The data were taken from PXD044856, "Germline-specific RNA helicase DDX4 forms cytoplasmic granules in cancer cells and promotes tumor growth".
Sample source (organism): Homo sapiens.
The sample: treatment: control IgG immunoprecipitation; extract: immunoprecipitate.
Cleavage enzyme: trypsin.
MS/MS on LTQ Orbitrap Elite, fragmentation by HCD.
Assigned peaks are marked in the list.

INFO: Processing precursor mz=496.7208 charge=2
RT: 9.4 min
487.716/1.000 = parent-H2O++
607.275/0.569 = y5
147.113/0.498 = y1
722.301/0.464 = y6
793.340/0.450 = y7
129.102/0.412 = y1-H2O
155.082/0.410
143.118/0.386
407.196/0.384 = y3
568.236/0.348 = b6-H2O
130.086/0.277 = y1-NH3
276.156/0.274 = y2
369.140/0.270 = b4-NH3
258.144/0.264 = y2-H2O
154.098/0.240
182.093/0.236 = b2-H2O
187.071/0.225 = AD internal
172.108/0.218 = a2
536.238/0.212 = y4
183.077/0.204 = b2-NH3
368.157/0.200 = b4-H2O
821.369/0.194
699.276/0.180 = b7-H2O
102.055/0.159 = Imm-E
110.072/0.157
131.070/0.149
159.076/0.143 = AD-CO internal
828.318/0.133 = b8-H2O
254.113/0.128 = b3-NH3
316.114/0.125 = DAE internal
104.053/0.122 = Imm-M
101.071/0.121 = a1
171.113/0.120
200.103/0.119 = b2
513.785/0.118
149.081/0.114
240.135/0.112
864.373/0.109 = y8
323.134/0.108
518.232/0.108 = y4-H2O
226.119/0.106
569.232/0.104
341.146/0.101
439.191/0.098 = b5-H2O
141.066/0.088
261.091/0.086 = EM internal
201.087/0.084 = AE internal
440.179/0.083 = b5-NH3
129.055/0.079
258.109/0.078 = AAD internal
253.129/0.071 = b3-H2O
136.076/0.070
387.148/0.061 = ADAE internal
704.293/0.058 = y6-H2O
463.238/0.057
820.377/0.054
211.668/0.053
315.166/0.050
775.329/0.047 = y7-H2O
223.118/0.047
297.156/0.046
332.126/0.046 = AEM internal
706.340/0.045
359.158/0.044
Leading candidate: QAADAEMEK
Certainty: firm, 99%
Next best: none
Modifications: none | Molecular formula: C39H65N11O17S | Theoretical neutral mass: 991.4281 Da | Intensity explained: 74% | Bonds covered: 8 of 8 | From protein: Plectin (PLEC, Q15149) | Protein positions: 2298-2306 | Taxon: Homo sapiens | Order taken from the database: none